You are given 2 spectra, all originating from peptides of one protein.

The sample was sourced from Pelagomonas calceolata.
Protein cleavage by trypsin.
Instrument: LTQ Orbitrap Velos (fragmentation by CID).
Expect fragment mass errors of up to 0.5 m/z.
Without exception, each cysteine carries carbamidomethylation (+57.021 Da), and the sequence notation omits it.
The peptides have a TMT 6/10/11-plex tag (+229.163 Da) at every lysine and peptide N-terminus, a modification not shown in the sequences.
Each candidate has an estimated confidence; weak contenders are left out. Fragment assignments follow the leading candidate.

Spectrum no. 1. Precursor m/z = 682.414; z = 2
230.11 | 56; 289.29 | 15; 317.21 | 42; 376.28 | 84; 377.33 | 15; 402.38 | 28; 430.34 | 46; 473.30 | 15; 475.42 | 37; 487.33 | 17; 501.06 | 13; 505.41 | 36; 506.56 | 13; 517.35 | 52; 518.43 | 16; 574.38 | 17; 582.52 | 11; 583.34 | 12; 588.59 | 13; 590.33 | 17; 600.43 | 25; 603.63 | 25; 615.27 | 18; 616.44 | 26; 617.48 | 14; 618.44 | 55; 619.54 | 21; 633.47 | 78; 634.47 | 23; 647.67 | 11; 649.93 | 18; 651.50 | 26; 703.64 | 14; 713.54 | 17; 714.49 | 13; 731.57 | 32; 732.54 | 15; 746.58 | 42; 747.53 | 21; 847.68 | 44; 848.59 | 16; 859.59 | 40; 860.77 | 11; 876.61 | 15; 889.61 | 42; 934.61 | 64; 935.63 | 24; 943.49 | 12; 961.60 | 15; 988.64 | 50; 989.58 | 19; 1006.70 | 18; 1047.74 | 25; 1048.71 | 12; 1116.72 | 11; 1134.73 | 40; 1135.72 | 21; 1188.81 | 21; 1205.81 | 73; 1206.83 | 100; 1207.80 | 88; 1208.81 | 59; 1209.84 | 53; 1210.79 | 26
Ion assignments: a1 (289.29) | b1 (317.21) | y1 (376.28) | y1 iso1 (377.33) | a2 (402.38) | b2 (430.34) | y2 (505.41) | y2 iso1 (506.56) | b3 (517.35) | b3 iso1 (518.43) | b4-H2O (600.43) | y3-NH3 (616.44) | b4 (618.44) | b4 iso1 (619.54) | y3 (633.47) | y3 iso1 (634.47) | b5-H2O (713.54) | b5 (731.57) | b5 iso1 (732.54) | y4 (746.58) | y4 iso1 (747.53) | y5 (847.68) | y5 iso1 (848.59) | b6 (859.59) | b6 iso1 (860.77) | y6 (934.61) | y6 iso1 (935.63) | b7 (988.64) | b7 iso1 (989.58) | y7 (1047.74) | y7 iso1 (1048.71)
Proposed peptide: SLSTIQEK (very strong, 99%)

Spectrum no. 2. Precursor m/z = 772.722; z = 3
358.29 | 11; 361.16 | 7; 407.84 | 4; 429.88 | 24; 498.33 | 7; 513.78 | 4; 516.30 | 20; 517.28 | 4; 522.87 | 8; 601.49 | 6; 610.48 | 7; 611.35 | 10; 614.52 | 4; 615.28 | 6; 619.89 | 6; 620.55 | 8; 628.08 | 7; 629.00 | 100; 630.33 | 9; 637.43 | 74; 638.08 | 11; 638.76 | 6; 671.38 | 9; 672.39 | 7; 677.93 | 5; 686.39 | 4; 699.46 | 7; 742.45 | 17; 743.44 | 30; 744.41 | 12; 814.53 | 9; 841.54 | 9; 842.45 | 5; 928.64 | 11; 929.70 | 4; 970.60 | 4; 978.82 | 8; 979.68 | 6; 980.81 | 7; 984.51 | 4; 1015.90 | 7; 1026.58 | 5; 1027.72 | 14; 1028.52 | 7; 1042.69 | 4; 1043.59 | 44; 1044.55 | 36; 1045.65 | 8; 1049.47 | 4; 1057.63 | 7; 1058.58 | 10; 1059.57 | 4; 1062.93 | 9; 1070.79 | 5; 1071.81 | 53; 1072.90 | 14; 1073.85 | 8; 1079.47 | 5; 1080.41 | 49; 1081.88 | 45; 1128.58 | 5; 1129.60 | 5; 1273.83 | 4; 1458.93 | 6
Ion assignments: b2 (358.29) | y3 (361.16) | y8++ (429.88) | b4-H2O (498.33) | b4 (516.30) | y10++ (522.87) | b5-H2O (611.35) | y18+++ (630.33) | y12++ (637.43) | y6-NH3 (671.38) | y7-NH3 (742.45) | b6 (743.44) | b6 iso1 (744.41) | b7 (814.53) | y8-NH3 (841.54) | y8-NH3 iso1 (842.45) | b8 (928.64) | b8 iso1 (929.70) | b9 (1043.59) | b20-H2O++ or b20-NH3++ (1062.93) | b20++ (1071.81) | y11-NH3 (1128.58)
Proposed peptide: GAASLNANDQTGEVAGNRGER (very strong, 99%)

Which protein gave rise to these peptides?
Protein translocase subunit SecA (PCAL00307_LOCUS9786, A0A7S4E7C7).

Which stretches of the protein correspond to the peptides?
SLSTIQEK (766-773), GAASLNANDQTGEVAGNRGER (1027-1047).

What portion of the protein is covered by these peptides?
29 of its 1060 residues (3%).